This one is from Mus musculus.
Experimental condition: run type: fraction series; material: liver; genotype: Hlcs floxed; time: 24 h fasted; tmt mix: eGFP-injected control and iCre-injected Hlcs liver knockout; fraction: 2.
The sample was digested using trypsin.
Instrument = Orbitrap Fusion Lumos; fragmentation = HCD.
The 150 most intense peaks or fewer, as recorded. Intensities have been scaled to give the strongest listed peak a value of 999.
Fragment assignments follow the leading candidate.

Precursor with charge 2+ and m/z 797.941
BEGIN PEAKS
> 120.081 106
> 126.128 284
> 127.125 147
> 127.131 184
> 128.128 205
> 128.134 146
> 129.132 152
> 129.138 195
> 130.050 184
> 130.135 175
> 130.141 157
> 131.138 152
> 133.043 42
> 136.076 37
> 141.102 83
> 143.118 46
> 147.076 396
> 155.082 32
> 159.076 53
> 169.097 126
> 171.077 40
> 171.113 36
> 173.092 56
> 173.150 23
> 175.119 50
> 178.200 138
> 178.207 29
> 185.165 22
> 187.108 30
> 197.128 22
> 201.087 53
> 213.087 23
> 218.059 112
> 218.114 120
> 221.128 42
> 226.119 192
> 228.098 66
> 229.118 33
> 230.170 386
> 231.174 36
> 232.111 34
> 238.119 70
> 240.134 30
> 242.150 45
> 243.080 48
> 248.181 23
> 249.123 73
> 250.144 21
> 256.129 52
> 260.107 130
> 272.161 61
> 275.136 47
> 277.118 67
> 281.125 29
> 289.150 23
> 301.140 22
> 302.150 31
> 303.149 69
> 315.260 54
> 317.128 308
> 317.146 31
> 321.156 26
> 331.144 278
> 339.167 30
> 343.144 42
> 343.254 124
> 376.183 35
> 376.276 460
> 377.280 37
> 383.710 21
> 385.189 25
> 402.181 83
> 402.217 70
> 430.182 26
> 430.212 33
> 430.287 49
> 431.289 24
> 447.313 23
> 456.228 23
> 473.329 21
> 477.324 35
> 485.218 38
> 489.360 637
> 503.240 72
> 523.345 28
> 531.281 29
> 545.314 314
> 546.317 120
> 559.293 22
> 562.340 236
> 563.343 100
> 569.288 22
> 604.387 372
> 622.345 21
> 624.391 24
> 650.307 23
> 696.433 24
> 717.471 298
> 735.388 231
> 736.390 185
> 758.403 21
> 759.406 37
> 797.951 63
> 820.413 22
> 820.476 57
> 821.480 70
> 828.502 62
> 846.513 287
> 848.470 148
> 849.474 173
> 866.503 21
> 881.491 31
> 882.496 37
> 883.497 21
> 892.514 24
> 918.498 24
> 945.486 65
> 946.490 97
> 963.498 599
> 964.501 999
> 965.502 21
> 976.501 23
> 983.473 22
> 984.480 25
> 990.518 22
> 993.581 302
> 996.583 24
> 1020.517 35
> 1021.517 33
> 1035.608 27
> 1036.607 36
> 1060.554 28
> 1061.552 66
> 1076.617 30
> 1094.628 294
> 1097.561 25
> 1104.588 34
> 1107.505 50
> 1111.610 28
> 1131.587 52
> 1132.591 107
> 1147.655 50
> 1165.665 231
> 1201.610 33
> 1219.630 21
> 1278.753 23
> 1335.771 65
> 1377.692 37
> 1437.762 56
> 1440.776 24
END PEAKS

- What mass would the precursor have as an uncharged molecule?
  The expression (m/z − 1.00728) × 2 evaluates to 1593.867 Da.

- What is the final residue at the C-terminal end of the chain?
  Lysine (K).

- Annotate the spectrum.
  376.28 y1 +K(tmt) | 489.36 y2 +L | 604.39 y3 +D | 717.47 y4 +I | 846.51 y5 +E | 993.58 y6 +F | 1094.63 y7 +T | 1165.67 y8 +A | 1278.75 y9 +L | 1335.77 y10 +G | 260.11 b2 +VC(cam) | 317.13 b3 +G | 430.21 b4 +L | 828.50 y5-H2O | 1076.62 y7-H2O | 1147.66 y8-H2O | 232.11 a2 | 402.22 a4 | 242.15 int GLA | 331.14 int C(cam)GL | 402.18 int C(cam)GLA | 120.08 immonium F | 133.04 immonium C(cam) | 230.17 intact tag | 126.13 tag reporter | 127.13 tag reporter | 127.13 tag reporter | 128.13 tag reporter | 128.13 tag reporter | 129.13 tag reporter | 129.14 tag reporter | 130.14 tag reporter | 130.14 tag reporter | 131.14 tag reporter | 231.17 intact tag iso1 | 377.28 y1 iso1

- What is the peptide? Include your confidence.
  VC(cam)GLATFEIDLK(tmt) (99%)